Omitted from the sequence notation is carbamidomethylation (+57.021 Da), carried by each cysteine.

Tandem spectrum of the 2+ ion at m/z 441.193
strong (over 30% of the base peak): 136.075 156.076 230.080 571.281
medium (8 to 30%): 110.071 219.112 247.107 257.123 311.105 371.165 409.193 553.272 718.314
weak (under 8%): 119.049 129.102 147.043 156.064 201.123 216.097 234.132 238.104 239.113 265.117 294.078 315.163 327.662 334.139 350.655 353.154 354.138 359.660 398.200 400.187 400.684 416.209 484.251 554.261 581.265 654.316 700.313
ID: YM[Oxidation]SINTH
Confidence in the match: 99%
PTMs: oxidation on M2
Molecular formula: C37H56N10O13S
Explained intensity: 71%
Measured neutral mass: 880.371 Da
Stretches of unproven order: none
Fragment ions: 156.076 -> y1 | 257.123 -> y2 | 371.165 -> y3 | 484.251 -> y4 | 571.281 -> y5 | 718.314 -> y6 | 359.660 -> y6^2+ | 311.105 -> b2 | 239.113 -> y2-H2O | 353.154 -> y3-H2O | 354.138 -> y3-NH3 | 553.272 -> y5-H2O | 654.316 -> y6-CH4SO | 327.662 -> y6-CH4SO^2+ | 350.655 -> y6-H2O^2+ | 247.107 -> b2-CH4SO | 334.139 -> b3-CH4SO | 409.193 -> p-CH4SO^2+ | 201.123 -> SI internal | 216.097 -> NT internal | 315.163 -> SIN internal | 110.071 -> immonium H | 136.075 -> immonium Y

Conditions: The material is from Homo sapiens. Sample details: extract: multidrug inhibitor bead kinase enrichment; method: 2 m monolithic silica-C18 column, Q Exactive. Fragmentation technique: HCD.